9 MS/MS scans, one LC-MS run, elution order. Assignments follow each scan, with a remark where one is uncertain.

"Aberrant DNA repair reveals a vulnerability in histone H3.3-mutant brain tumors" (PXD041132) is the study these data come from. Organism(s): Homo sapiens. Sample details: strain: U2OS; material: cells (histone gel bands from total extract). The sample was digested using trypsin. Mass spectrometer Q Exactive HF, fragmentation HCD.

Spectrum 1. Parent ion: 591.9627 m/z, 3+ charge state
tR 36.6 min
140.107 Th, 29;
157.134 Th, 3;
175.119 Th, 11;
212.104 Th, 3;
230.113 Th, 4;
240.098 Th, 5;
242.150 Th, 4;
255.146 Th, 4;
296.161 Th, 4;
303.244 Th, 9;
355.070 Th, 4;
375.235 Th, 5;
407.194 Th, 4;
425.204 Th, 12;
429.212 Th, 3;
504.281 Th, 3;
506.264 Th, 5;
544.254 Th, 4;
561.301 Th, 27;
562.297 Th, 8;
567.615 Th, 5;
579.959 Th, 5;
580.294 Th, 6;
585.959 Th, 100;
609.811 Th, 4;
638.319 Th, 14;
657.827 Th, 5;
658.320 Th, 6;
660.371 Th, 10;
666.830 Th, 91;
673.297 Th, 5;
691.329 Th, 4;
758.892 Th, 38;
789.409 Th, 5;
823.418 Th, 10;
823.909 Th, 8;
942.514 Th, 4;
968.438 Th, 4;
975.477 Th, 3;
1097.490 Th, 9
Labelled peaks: y1 (175.12) | y3 (375.24) | y4 (504.28) | y5 (561.30) | y6 (660.37) | y7 (789.41) | y9 (975.48) | y11^2+ (609.81) | y12^2+ (638.32) | y13^2+ (666.83) | y14^2+ (758.89) | y14^3+ (506.26) | y15^2+ (823.42) | y13-H2O^2+ (657.83) | y13-NH3^2+ (658.32) | b2-H2O (240.10) | b3-NH3 (425.20) | b9-NH3 (968.44) | b10-NH3 (1097.49) | b13-H2O^2+ (691.33) | a2 (230.11) | parent-H2O^3+ (585.96) | internal K[Propionyl]G (242.15)
Possible peptides:
1) QEK[Propionyl]GGSRGEEVGELSR [high]
Modifications: propionylation on K3 | Elemental formula: C71H120N24O29 | Measured neutral mass: 1772.866 Da

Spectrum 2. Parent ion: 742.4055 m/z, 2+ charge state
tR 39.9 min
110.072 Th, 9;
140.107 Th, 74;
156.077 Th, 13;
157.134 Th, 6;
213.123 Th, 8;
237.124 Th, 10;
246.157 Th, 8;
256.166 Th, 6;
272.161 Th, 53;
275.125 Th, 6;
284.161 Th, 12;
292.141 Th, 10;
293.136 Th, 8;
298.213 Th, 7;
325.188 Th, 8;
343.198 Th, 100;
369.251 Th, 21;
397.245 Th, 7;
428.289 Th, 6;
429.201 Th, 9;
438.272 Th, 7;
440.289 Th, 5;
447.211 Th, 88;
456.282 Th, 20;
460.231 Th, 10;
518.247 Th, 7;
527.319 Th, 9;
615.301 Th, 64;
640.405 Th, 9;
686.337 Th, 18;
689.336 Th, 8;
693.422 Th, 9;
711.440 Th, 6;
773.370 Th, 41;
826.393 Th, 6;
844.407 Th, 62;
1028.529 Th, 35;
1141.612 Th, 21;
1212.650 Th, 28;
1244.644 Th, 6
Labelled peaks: y1 (156.08) | y2 (293.14) | y4 (447.21) | y5 (518.25) | y6 (615.30) | y7 (686.34) | y8 (773.37) | y9 (844.41) | y10 (1028.53) | y11 (1141.61) | y12 (1212.65) | b2 (272.16) | b3 (343.20) | b4 (456.28) | b5 (640.41) | b6 (711.44) | y2-H2O (275.13) | y4-H2O (429.20) | y9-H2O (826.39) | b3-H2O (325.19) | b4-H2O (438.27) | a4 (428.29) | internal K[Propionyl]A (256.17) | internal PGH (292.14) | internal LK[Propionyl] (298.21) | internal K[Propionyl]AL (369.25) | internal ALK[Propionyl]A (440.29) | internal PAPGH (460.23) | H immonium (110.07)
Possible peptides:
1) SK[Propionyl]ALK[Propionyl]ASAPAPGHH [high]
Modifications: propionylation on K2 and propionylation on K5 | Elemental formula: C66H106N20O19 | Measured neutral mass: 1482.796 Da

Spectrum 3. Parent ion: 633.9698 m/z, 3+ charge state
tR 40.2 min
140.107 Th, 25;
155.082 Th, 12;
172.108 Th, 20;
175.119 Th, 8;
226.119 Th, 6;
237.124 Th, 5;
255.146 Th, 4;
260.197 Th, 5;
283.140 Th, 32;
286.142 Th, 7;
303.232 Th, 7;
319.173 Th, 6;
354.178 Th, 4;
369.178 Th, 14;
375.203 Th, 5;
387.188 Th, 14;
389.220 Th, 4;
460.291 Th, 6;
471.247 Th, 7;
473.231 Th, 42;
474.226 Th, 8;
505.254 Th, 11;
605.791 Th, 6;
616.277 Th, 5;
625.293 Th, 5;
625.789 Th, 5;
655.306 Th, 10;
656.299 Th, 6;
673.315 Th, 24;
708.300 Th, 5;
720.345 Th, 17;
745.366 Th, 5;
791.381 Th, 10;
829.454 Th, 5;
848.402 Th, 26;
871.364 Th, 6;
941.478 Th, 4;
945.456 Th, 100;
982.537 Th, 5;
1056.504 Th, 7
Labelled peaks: y1 (175.12) | y3 (319.17) | y4 (505.25) | y6 (720.35) | y7 (791.38) | y8 (848.40) | y9 (945.46) | y9^2+ (473.23) | b3 (387.19) | b6 (673.32) | b3-H2O (369.18) | b6-H2O (655.31) | b13-H2O^2+ (625.29) | b13-NH3^2+ (625.79) | internal PG (155.08) | internal QP (226.12) | internal PGQ (283.14) | internal QAPG (354.18)
Possible peptides:
1) DSK[Propionyl]SQAPGQPGASQWGSR [high]
Modifications: propionylation on K3 | Elemental formula: C79H122N26O29 | Measured neutral mass: 1898.888 Da

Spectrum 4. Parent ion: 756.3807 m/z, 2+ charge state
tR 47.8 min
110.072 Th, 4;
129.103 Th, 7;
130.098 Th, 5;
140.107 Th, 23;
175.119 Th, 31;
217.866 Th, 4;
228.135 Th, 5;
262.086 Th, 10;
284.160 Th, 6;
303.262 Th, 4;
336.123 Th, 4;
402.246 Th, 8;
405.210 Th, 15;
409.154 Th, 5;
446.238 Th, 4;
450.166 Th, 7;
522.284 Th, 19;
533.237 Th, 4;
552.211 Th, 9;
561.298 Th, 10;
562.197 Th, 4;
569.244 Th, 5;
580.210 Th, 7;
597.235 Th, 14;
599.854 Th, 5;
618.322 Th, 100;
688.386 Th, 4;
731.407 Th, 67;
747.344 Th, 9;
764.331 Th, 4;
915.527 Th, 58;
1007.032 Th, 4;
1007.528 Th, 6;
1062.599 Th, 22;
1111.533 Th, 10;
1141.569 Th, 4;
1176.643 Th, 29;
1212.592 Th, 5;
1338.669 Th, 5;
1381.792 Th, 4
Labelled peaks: y1 (175.12) | y3 (405.21) | y5 (561.30) | y6 (618.32) | y7 (731.41) | y8 (915.53) | y9 (1062.60) | y10 (1176.64) | b3 (336.12) | b4 (450.17) | b5 (597.24) | b5-CH4SO (533.24) | b5-NH3 (580.21) | b6-NH3 (764.33) | a5 (569.24) | internal IGG (228.14) | internal M[Oxidation]N (262.09) | internal M[Oxidation]NF (409.15) | internal NFK[Propionyl] (446.24)
Possible peptides:
1) STM[Oxidation]NFK[Propionyl]IGGVTER [high]
Modifications: oxidation on M3 and propionylation on K6 | Elemental formula: C64H106N18O22S | Measured neutral mass: 1510.747 Da

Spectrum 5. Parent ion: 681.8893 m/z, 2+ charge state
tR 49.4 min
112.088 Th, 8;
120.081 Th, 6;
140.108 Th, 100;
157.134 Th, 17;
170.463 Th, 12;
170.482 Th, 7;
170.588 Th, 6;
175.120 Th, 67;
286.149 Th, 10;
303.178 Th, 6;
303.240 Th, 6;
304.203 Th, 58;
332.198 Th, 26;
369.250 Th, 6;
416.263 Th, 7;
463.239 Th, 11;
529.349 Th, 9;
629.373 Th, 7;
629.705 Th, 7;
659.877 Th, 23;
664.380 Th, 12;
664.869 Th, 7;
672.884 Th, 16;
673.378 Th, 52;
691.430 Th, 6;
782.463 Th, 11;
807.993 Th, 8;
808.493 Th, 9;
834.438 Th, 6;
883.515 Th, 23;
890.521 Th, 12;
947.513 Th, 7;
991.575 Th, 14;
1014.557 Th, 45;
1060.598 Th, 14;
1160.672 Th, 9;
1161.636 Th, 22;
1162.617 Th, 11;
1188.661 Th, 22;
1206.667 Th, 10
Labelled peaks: y1 (175.12) | y2 (303.18) | y3 (416.26) | y4 (529.35) | b2 (332.20) | b3 (463.24) | b6 (834.44) | b7 (947.51) | b8 (1060.60) | b9 (1188.66) | y2-NH3 (286.15) | y6-NH3 (782.46) | y7-NH3 (883.52) | y8-NH3 (1014.56) | a1 (157.13) | a2 (304.20) | a9 (1160.67) | parent-H2O^2+ (672.88) | parent-NH3^2+ (673.38) | R-NH3 immonium (112.09) | F immonium (120.08)
Possible peptides:
1) K[Propionyl]FMTNRLLQR [high]
Modifications: propionylation on K1 | Elemental formula: C60H103N19O15S | Measured neutral mass: 1361.764 Da

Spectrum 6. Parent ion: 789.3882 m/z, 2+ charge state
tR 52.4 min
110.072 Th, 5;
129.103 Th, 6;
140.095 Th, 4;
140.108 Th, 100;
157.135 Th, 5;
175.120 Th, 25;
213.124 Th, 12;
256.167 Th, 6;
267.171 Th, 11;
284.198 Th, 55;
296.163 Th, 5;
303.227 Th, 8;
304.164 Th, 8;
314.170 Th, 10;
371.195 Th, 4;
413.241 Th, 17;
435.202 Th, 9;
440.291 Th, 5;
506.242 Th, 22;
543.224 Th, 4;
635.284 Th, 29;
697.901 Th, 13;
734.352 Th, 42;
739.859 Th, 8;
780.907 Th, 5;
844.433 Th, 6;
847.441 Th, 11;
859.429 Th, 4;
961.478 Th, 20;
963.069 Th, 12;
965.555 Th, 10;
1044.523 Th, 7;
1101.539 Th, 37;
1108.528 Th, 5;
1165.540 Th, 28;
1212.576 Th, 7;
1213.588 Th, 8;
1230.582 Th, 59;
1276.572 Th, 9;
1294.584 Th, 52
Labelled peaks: y1 (175.12) | y2 (304.16) | y3 (435.20) | y4 (506.24) | y5 (635.28) | y6 (734.35) | y7 (847.44) | y8 (961.48) | y9 (1108.53) | y10 (1165.54) | y11 (1294.58) | y12^2+ (739.86) | b2 (284.20) | b3 (413.24) | b7 (844.43) | y9-CH4SO (1044.52) | y10-CH4SO (1101.54) | y11-CH4SO (1230.58) | y11-H2O (1276.57) | b2-NH3 (267.17) | internal K[Propionyl]E-H2O (296.16) | internal K[Propionyl]E (314.17) | internal K[Propionyl]EG (371.20)
Possible peptides:
1) VK[Propionyl]EGM[Oxidation]NIVEAMER [high]
Modifications: propionylation on K2 and oxidation on M5 | Elemental formula: C65H112N18O23S2 | Measured neutral mass: 1576.762 Da

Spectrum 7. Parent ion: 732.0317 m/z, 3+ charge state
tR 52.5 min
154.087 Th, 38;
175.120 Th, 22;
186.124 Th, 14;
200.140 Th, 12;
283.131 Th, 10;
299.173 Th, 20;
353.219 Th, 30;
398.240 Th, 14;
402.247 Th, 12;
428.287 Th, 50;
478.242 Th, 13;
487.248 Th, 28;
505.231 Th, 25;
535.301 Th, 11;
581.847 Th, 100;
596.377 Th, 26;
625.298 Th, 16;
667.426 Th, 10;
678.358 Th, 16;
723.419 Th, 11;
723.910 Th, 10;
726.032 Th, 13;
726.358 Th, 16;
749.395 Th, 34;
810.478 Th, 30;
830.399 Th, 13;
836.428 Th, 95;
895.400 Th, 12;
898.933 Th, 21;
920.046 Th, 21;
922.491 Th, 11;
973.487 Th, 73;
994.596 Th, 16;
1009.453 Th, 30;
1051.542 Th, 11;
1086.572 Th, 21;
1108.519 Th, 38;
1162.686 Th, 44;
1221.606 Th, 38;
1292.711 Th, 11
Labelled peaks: y1 (175.12) | y4 (402.25) | y6 (678.36) | y7 (749.40) | y8 (836.43) | y9 (973.49) | y9^2+ (487.25) | y10 (1086.57) | y15^2+ (830.40) | y16^2+ (898.93) | b2 (299.17) | b3 (398.24) | b4 (535.30) | b8 (1009.45) | b8^2+ (505.23) | b9 (1108.52) | b10 (1221.61) | y9-H2O^2+ (478.24) | parent-H2O^3+ (726.03) | parent-NH3^3+ (726.36)
Possible peptides:
1) K[Propionyl]NVHMNDNVLHSAFEVGAR [high]
Modifications: propionylation on K1 | Elemental formula: C94H148N30O29S | Measured neutral mass: 2193.073 Da

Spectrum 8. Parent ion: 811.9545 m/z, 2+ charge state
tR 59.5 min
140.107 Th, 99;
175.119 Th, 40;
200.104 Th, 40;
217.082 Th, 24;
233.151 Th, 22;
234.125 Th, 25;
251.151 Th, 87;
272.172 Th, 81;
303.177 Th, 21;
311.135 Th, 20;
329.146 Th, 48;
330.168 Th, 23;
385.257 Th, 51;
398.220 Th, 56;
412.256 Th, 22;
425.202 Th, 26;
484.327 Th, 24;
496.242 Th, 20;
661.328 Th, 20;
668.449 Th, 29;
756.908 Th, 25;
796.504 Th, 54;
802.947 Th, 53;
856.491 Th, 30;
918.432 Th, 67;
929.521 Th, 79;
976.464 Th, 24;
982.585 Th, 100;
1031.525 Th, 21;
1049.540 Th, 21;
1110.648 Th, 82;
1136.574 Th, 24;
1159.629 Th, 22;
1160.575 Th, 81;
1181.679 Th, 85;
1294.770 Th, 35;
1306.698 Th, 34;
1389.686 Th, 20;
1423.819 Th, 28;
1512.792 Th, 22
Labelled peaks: y1 (175.12) | y2 (272.17) | y3 (385.26) | y4 (484.33) | y5 (668.45) | y6 (796.50) | y7 (982.59) | y8 (1110.65) | y9 (1181.68) | y10 (1294.77) | y11 (1423.82) | b2 (200.10) | b3 (329.15) | b3-H2O (311.14) | b4-NH3 (425.20) | b5-NH3 (496.24) | parent-H2O^2+ (802.95) | internal QK[Propionyl]V (412.26)
Possible peptides:
1) QAELAQWQK[Propionyl]VLPR [high]
Modifications: propionylation on K9 | Elemental formula: C74H119N21O20 | Measured neutral mass: 1621.894 Da

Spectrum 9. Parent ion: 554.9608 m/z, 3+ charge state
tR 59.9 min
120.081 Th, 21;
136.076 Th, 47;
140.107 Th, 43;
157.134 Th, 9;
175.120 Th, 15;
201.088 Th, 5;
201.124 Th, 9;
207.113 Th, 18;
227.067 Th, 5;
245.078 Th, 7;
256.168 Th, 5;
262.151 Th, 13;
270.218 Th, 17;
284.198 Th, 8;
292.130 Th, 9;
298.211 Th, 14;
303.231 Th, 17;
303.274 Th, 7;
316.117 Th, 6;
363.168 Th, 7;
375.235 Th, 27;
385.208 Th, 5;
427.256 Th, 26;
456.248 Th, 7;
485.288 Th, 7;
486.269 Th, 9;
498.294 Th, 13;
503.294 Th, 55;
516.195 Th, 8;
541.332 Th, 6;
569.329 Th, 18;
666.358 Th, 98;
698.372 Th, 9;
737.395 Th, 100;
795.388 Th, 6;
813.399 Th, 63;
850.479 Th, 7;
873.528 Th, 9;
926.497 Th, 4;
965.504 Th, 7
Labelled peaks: y1 (175.12) | y2 (262.15) | y3 (375.24) | y4 (503.29) | y5 (666.36) | y6 (737.40) | y7 (850.48) | y8 (965.50) | b2 (298.21) | b3 (427.26) | b4 (498.29) | b5 (569.33) | b6 (698.37) | b7 (813.40) | y4-H2O (485.29) | y4-NH3 (486.27) | b7-H2O (795.39) | a1 (157.13) | a2 (270.22) | a5 (541.33) | internal EA (201.09) | internal LS (201.12) | internal ED-H2O (227.07) | internal ED (245.08) | internal YQ (292.13) | internal AYQ (363.17) | internal LEAA (385.21) | Y immonium (136.08)
Possible peptides:
1) K[Propionyl]LEAAEDIAYQLSR [low]
2) [Propionyl]-KLEAAEDIAYQLSR [very low]
Same sequence; the site is what is uncertain.
Measured neutral mass: 1661.861 Da